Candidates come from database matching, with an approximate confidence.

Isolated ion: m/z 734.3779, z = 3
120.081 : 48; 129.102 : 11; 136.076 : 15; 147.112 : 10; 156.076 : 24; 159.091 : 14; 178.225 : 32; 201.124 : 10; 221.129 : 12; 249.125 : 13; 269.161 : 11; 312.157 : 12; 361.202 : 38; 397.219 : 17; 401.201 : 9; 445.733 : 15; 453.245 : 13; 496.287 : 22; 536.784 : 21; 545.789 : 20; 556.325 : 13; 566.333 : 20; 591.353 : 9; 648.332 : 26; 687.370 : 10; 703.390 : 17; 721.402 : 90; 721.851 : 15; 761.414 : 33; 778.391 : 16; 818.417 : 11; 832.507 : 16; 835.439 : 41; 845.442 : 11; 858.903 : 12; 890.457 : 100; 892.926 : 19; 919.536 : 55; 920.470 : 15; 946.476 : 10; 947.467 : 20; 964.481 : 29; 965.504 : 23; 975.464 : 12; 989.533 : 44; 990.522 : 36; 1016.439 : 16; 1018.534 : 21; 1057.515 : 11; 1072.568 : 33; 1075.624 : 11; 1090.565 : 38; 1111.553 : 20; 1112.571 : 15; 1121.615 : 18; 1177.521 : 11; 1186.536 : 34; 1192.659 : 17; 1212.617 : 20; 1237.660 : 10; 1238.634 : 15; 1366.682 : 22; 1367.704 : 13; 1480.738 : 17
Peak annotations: [(156.076, "y1 +H"), (269.161, "y2 +I"), (397.219, "y3 +Q"), (496.287, "y4 +V"), (721.402, "y6 +PQ"), (361.202, "y6²⁺"), (835.439, "y7 +N"), (964.481, "y8 +E"), (1111.553, "y9 +F"), (1212.617, "y10 +T"), (648.332, "b5"), (761.414, "b6 +I"), (890.457, "b7 +E"), (445.733, "b7²⁺"), (989.533, "b8 +V"), (1090.565, "b9 +T"), (545.789, "b9²⁺"), (1237.660, "b10 +F"), (1366.682, "b11 +E"), (1480.738, "b12 +N"), (818.417, "y7-NH3"), (946.476, "y8-H2O"), (947.467, "y8-NH3"), (1072.568, "b9-H2O"), (536.784, "b9-H2O²⁺"), (201.124, "internal VT"), (221.129, "internal TF-CO"), (249.125, "internal TF"), (453.245, "internal PQVQ"), (566.333, "internal PQVQI"), (120.081, "Imm-F"), (159.091, "Imm-W")]
Putative IDs: {"ARFSWIEVTFENPQVQIH": "almost certain, 99%"}
Mods: none; Chemical formula: C102H149N27O28; Theoretical neutral mass: 2200.1065 Da; Share of listed intensity explained: 61%; Backbone bonds with an ion: 12 of 17; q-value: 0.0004; Protein: Inter-alpha-trypsin inhibitor heavy chain H4 (ITIH4, Q3T052); Location: 764-781

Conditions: Organism of origin: Mus musculus. For digestion, trypsin was used. The peptide ions were fragmented by HCD; the mass spectrometer was Orbitrap Fusion Lumos.